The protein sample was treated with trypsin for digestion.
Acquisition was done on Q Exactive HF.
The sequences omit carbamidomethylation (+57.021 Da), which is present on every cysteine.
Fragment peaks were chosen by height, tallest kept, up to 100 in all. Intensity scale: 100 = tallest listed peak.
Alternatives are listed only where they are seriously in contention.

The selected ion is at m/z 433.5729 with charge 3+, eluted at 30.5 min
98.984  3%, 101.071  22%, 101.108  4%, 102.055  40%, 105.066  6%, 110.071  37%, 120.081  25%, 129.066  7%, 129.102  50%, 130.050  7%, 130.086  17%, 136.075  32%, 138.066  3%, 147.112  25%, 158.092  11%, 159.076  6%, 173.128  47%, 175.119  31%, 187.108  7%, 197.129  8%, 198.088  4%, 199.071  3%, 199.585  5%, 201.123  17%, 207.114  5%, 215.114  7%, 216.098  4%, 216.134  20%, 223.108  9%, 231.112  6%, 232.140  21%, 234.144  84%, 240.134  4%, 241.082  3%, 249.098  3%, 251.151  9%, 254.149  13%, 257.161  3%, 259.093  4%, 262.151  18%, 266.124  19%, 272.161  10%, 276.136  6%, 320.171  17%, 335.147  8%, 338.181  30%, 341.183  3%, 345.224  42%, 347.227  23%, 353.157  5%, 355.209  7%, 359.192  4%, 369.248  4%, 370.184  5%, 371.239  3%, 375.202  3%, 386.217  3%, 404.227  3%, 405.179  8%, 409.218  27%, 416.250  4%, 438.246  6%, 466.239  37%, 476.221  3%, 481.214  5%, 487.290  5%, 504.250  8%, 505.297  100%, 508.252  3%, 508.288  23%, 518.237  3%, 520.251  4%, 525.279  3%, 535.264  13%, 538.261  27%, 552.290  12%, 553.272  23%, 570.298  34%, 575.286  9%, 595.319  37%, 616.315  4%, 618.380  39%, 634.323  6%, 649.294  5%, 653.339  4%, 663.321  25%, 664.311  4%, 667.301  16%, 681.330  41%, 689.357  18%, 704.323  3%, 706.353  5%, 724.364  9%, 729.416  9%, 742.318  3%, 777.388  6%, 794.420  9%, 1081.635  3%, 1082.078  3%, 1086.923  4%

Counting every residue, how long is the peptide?
It contains 12 residues.

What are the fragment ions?
147.112 [y1] | 234.144 [y2] | 347.227 [y3] | 505.297 [y5] | 618.380 [y6] | 201.123 [b2] | 338.181 [b3] | 466.239 [b4] | 553.272 [b5] | 681.330 [b6] | 794.420 [b7] | 129.102 [y1-H2O] | 130.086 [y1-NH3] | 216.134 [y2-H2O] | 416.250 [y4-H2O] | 487.290 [y5-H2O] | 729.416 [y7-NH3] | 320.171 [b3-H2O] | 535.264 [b5-H2O] | 663.321 [b6-H2O] | 777.388 [b7-NH3] | 173.128 [a2] | 438.246 [a4] | 525.279 [a5] | 653.339 [a6] | 159.076 [internal AS] | 198.088 [internal QS-H2O] | 216.098 [internal QS] | 251.151 [internal LH] | 254.149 [internal LAS-H2O] | 266.124 [internal HQ] | 272.161 [internal LAS] | 335.147 [internal HQS-H2O] | 353.157 [internal HQS] | 359.192 [internal ASLS] | 481.214 [internal HQSQ] | 101.071 [Q immonium] | 101.108 [K immonium] | 110.071 [H immonium]

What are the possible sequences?
SLHQSQLASLSK, probability 0.99
Likely interfering peptide: M[+15.9949]KEVAESYLGR (3+, m/z 433.55): 175.119 [y1] | 232.140 [y2] | 276.136 [b2] | 345.224 [y3] | 405.179 [b3] | 504.250 [b4] | 508.288 [y4] | 575.286 [b5] | 595.319 [y5] | 704.323 [b6] | 724.364 [y6]